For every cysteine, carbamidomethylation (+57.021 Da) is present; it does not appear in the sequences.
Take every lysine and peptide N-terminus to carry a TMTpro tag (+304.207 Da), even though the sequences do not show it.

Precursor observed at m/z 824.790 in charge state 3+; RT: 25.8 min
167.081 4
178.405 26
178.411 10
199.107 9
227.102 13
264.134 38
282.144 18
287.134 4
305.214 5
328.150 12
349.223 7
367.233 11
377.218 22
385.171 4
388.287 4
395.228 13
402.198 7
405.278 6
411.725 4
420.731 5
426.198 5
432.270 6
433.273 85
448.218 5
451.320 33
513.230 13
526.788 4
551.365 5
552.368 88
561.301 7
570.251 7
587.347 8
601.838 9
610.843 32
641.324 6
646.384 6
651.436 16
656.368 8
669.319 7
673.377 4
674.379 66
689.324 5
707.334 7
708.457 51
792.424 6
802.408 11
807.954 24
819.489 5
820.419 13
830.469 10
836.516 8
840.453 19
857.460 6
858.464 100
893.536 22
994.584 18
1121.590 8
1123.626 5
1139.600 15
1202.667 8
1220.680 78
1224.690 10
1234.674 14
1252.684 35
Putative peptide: QPGSPSPPSIPETGQGVTK 99%
Mods: only the fixed ones
Intensity explained: 83%
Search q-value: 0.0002
Source protein: Zinc finger protein 385A (ZNF385A, Q96PM9)
Location: 157-175
Measured neutral mass: 2471.348 Da
Interpreted peaks:
199.107  int(PE-CO)
227.102  int(PE)
264.134  int(PSP-H2O)
282.144  int(PSP)
287.134  int(TGQ)
305.214  tag ion
328.150  int(PET)
385.171  int(PETG)
395.228  int(PPSI)
405.278  a1
426.198  int(PGSPS)
433.273  b1
451.320  y1
513.230  int(PETGQ)
552.368  y2
570.251  int(PETGQG)
587.347  b3
601.838  y9-H2O²⁺
610.843  y9²⁺
646.384  a4
651.436  y3
656.368  b4-H2O
674.379  b4
708.457  y4
807.954  y13²⁺
819.489  y5-NH3
830.469  a6
836.516  y5
840.453  b6-H2O
858.464  b6
893.536  y6
994.584  y7
1121.590  b9-H2O
1123.626  y8
1139.600  b9
1202.667  y9-H2O
1220.680  y9
1224.690  a10
1234.674  b10-H2O
1252.684  b10

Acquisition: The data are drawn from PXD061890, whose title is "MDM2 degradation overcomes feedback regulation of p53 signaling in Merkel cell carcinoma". This sample is of Homo sapiens origin. The digestion used trypsin. Acquired on Orbitrap Fusion Lumos with HCD.